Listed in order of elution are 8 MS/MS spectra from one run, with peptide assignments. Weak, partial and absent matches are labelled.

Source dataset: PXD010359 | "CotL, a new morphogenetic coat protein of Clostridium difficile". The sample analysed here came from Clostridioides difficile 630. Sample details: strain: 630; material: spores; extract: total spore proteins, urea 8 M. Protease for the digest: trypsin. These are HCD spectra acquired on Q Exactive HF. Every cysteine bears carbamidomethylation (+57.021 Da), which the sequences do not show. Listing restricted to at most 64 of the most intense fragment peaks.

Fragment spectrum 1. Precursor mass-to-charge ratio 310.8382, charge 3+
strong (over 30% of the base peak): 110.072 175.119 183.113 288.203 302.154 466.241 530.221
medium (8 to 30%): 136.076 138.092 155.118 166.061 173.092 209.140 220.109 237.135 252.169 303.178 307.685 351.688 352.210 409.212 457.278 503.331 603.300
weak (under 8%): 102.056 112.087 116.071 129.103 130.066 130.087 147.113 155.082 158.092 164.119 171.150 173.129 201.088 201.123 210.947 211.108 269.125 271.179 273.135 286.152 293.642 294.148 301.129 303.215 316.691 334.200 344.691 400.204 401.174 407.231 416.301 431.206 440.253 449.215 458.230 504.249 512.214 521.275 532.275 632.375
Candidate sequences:
* IEREDIR, probability 90%
Peak labels: imm E 102.06; imm R-NH3 112.09; y1-NH3 158.09; y1 175.12; y2-NH3 271.18; y2 288.20; y5(2+) 344.69; y6-H2O(2+) 400.20; y6(2+) 409.21; y4 532.28

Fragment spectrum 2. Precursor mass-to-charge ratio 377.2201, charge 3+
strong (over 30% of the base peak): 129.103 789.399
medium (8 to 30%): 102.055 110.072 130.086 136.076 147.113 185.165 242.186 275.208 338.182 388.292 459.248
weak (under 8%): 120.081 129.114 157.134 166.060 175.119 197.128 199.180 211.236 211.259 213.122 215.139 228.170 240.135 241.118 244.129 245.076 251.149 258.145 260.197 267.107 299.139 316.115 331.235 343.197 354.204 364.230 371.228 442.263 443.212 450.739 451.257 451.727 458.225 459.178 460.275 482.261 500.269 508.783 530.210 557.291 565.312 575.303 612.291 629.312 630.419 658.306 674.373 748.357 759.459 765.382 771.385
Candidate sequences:
* IVKDVDEAIK, probability 99%
Peak labels: imm E 102.06; y1-H2O 129.10; y1-NH3 130.09; y1 147.11; a2 185.17; y2-H2O 242.19; y2 260.20; int DEA 316.12; y3 331.24; int VKD 343.20; y4-H2O 442.26; y8-NH3(2+) 450.74; int KDVD 458.23; y8(2+) 459.25; y4 460.28; y9-NH3(2+) 500.27; y9(2+) 508.78; y5-H2O 557.29; y5 575.30; y6 674.37; y7-H2O 771.39; y7 789.40

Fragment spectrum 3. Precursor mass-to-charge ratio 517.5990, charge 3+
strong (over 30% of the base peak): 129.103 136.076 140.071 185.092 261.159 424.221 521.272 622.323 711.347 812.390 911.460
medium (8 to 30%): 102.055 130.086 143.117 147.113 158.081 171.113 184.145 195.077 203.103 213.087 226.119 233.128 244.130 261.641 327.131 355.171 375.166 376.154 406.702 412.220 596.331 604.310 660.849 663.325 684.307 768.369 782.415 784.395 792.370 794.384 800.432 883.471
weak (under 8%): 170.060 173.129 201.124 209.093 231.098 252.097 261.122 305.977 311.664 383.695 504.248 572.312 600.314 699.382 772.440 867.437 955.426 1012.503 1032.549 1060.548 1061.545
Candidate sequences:
* ETGGLRDTVTPYNK, probability 90%
Peak labels: a1 102.06; y1-H2O 129.10; y1-NH3 130.09; imm Y 136.08; int GL-CO 143.12; y1 147.11; int GL 171.11; int TV-CO 173.13; int TV 201.12; a2 203.10; b2-H2O 213.09; b2 231.10; int PY-CO 233.13; y2-NH3 244.13; int PY 261.12; y2 261.16; y5(2+) 311.66; b4-H2O 327.13; int PYN 375.17; b8-H2O(2+) 406.70; y3 424.22; y4-NH3 504.25; y4 521.27; y5-H2O 604.31; y5 622.32; y12(2+) 660.85; b7-H2O 711.35; b8-H2O 812.39; b9-H2O 911.46; b10-H2O 1012.50

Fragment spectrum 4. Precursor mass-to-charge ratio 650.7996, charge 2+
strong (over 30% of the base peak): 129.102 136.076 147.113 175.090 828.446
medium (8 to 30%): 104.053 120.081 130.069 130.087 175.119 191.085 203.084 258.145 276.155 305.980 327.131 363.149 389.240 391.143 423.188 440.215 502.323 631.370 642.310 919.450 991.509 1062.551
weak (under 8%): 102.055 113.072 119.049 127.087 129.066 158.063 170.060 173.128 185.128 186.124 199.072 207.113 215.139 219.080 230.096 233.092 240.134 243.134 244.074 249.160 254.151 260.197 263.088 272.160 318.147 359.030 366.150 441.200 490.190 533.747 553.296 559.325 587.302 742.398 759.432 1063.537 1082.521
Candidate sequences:
* M[Oxidation]AYCQEILEK, probability 99%
Peak labels: imm E 102.06; imm M 104.05; y1-H2O 129.10; y1-NH3 130.09; imm Y 136.08; y1 147.11; a2 191.09; b2 219.08; y2-H2O 258.15; y2 276.16; b3-CH4SO 318.15; y3 389.24; y4 502.32; y5 631.37; y6-NH3 742.40; y6 759.43; y7 919.45; y8 1082.52

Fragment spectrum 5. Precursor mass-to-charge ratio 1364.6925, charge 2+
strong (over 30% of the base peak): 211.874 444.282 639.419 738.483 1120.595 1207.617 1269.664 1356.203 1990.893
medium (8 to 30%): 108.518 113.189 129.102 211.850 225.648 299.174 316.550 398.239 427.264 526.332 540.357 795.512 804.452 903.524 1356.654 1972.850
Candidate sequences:
* IKGVAAVVGCSNMTAGGHDVNTVELTK, probability 90%
Peak labels: y1-H2O 129.10; int GVAA 299.17; b6 540.36; b7 639.42; b8 738.48; b9 795.51; y7 804.45; y8 903.52; y12 1269.66; parent-NH3(2+) 1356.20; y19-H2O 1972.85; y19 1990.89

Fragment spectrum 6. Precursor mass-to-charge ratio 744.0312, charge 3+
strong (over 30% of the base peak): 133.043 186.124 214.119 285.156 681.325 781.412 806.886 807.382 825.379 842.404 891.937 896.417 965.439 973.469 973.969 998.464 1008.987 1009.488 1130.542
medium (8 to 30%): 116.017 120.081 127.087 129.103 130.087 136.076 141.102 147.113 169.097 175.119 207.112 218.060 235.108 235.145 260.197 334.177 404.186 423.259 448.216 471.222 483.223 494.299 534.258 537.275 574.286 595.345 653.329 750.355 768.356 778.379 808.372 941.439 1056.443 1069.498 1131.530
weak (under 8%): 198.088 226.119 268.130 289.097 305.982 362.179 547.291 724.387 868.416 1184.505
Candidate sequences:
* NVAYVAGGGFFPNGGRENTFR, probability 90%
Peak labels: imm F 120.08; imm Y 136.08; y1 175.12; a2 186.12; int AY-CO 207.11; b2 214.12; int AY 235.11; b3-NH3 268.13; b3 285.16; int VAY 334.18; b4 448.22; y4 537.28; b5 547.29; y10(2+) 574.29; y14(2+) 778.38; y15(2+) 806.89; y15(2+) iso1 807.38; y16(2+) 842.40; y17(2+) 891.94; y18(2+) 973.47; y18(2+) iso1 973.97; y19(2+) 1008.99; y19(2+) iso1 1009.49; y10-NH3 1130.54

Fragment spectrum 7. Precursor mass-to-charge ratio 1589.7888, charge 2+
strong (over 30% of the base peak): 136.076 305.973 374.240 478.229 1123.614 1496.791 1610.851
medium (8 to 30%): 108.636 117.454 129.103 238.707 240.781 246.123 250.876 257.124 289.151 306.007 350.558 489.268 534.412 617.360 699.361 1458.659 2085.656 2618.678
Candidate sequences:
* GYDGISIQQTNYIDNPYIYETLKDAGVK, probability 60%
Peak labels: y1-H2O 129.10; imm Y 136.08; int QQ 257.12; y4 374.24; y5 489.27; y6 617.36; y10 1123.61; b26-NH3(2+) 1458.66; y13 1496.79; y14 1610.85

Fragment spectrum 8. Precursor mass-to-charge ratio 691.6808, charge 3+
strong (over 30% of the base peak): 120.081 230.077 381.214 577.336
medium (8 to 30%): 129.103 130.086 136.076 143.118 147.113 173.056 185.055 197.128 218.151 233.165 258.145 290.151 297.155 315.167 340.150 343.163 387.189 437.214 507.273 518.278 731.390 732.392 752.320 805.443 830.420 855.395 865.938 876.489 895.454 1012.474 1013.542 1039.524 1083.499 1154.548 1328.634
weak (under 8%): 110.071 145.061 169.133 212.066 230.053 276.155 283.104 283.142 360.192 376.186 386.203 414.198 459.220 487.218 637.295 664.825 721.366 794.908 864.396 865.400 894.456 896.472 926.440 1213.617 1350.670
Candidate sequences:
* DGGIAAFIDAEHALDPVYAK, probability 99%
Peak labels: imm H 110.07; imm F 120.08; y1-H2O 129.10; y1-NH3 130.09; imm Y 136.08; a2 145.06; y1 147.11; int PV-CO 169.13; b2 173.06; int PV 197.13; b3-H2O 212.07; y2 218.15; b3 230.08; int AAF 290.15; a4 315.17; b4 343.16; int PVY 360.19; int FID 376.19; y3 381.21; a5 386.20; b5 414.20; int HALD 437.21; y9(2+) 507.27; y5 577.34; y12(2+) 664.83; y13(2+) 721.37; y14(2+) 794.91; y7 805.44; y15(2+) 830.42; y16(2+) 865.94; y8 876.49; y9 1013.54; y11 1213.62; y12 1328.63